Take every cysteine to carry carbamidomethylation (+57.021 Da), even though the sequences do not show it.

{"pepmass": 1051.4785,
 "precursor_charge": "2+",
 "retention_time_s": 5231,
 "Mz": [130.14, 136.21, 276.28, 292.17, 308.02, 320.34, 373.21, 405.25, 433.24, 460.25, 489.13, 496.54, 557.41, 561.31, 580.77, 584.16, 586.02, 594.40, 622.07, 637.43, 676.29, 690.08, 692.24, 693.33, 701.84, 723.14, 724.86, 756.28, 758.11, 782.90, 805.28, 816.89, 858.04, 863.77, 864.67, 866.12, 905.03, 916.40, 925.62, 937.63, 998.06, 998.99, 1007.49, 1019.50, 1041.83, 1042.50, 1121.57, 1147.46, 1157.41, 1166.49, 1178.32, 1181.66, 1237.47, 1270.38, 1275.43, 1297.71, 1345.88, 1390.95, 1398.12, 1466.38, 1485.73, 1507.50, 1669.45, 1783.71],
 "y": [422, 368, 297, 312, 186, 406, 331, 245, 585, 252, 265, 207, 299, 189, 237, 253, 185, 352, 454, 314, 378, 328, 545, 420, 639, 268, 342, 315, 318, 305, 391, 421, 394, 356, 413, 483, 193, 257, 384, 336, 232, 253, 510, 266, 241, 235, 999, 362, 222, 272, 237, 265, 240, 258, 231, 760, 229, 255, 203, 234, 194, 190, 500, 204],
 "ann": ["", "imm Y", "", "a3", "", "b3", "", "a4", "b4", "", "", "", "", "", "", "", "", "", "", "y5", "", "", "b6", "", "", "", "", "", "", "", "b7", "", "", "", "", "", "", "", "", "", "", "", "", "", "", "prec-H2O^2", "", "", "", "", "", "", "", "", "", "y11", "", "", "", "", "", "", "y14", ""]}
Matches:
  (pyro)-QAHLCVLAANCDEPMYVK, probability 0.90
Modified residues: cyclisation to pyroglutamate on the N-terminus | Molecular formula: C90H140N24O28S3 | Calculated mass: 2100.9431 Da | Precursor error: -0.3 ppm | Intensity explained: 22% | Backbone bonds with an ion: 5 of 17 | Protein: 40S ribosomal protein S12 (rps12, Q6PC90) | Observed mass: 2100.942 Da

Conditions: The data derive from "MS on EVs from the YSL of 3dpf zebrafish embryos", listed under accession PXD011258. Sample source (organism): Danio rerio. The study characterises extracellular vesicles (exosomes) in zebrafish using CD63-pHluorin as a marker. EVs from cultured zebrafish fibroblasts were profiled first. Then EVs from dissociated 3 dpf embryos expressing CD63-pHluorin in the yolk syncytial layer were enriched by GFP-trap and compared with a background pull-down from non-expressing control embryos. Sample details: material: extracellular vesicles. Proteins were cut into peptides with trypsin. How were the spectra acquired? On LTQ Orbitrap, using HCD. Fragment tolerance: 0.5 m/z.